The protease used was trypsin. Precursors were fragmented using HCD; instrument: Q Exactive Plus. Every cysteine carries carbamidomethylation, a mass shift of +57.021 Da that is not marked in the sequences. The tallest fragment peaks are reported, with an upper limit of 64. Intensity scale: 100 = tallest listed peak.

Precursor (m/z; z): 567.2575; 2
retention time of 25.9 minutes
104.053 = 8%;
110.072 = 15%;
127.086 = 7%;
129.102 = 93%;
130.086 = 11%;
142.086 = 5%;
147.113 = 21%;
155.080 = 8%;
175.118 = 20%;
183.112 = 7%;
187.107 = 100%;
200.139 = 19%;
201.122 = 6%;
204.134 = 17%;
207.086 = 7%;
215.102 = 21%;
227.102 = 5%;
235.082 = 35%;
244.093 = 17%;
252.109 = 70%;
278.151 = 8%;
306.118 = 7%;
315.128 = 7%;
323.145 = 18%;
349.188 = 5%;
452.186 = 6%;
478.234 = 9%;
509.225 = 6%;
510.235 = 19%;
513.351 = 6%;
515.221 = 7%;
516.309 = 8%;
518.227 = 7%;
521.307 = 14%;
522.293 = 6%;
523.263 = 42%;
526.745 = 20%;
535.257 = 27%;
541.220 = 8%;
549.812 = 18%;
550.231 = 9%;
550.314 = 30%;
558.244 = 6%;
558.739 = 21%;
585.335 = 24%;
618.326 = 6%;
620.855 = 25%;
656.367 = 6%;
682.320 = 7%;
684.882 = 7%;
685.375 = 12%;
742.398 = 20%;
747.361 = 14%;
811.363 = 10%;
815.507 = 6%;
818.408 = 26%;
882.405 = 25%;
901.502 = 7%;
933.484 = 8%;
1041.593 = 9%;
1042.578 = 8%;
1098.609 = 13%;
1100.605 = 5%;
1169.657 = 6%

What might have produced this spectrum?
NHAEVSM(ox)AMK
Estimated confidence: 0.98

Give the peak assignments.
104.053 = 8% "immonium M";
110.072 = 15% "immonium H";
127.086 = 7% "unassigned";
129.102 = 93% "y_1-18";
130.086 = 11% "y_1-17";
142.086 = 5% "unassigned";
147.113 = 21% "y_1";
155.080 = 8% "unassigned";
175.118 = 20% "unassigned";
183.112 = 7% "unassigned";
187.107 = 100% "unassigned";
200.139 = 19% "unassigned";
201.122 = 6% "unassigned";
204.134 = 17% "unassigned";
207.086 = 7% "unassigned";
215.102 = 21% "unassigned";
227.102 = 5% "unassigned";
235.082 = 35% "b_2-17";
244.093 = 17% "unassigned";
252.109 = 70% "b_2";
278.151 = 8% "y_2";
306.118 = 7% "b_3-17";
315.128 = 7% "unassigned";
323.145 = 18% "b_3";
349.188 = 5% "y_3";
452.186 = 6% "b_4";
478.234 = 9% "y_9-64^2+";
509.225 = 6% "unassigned";
510.235 = 19% "y_9^2+";
513.351 = 6% "unassigned";
515.221 = 7% "unassigned";
516.309 = 8% "unassigned";
518.227 = 7% "unassigned";
521.307 = 14% "unassigned";
522.293 = 6% "unassigned";
523.263 = 42% "unassigned";
526.745 = 20% "unassigned";
535.257 = 27% "prec-64^2+";
541.220 = 8% "unassigned";
549.812 = 18% "unassigned";
550.231 = 9% "unassigned";
550.314 = 30% "unassigned";
558.244 = 6% "prec-18^2+";
558.739 = 21% "prec-17^2+";
585.335 = 24% "unassigned";
618.326 = 6% "y_6-64";
620.855 = 25% "unassigned";
656.367 = 6% "unassigned";
682.320 = 7% "y_6";
684.882 = 7% "unassigned";
685.375 = 12% "unassigned";
742.398 = 20% "unassigned";
747.361 = 14% "y_7-64";
811.363 = 10% "y_7";
815.507 = 6% "unassigned";
818.408 = 26% "y_8-64";
882.405 = 25% "y_8";
901.502 = 7% "unassigned";
933.484 = 8% "unassigned";
1041.593 = 9% "unassigned";
1042.578 = 8% "unassigned";
1098.609 = 13% "unassigned";
1100.605 = 5% "unassigned";
1169.657 = 6% "unassigned"
Likely interfering peptide: DVDGAAAGPESSKPIKR (3+, m/z 566.63): 175.118 -> y_1, 215.102 -> b_2, 513.351 -> y_4, 815.507 -> y_7, 1041.593 -> y_9, 1169.657 -> y_11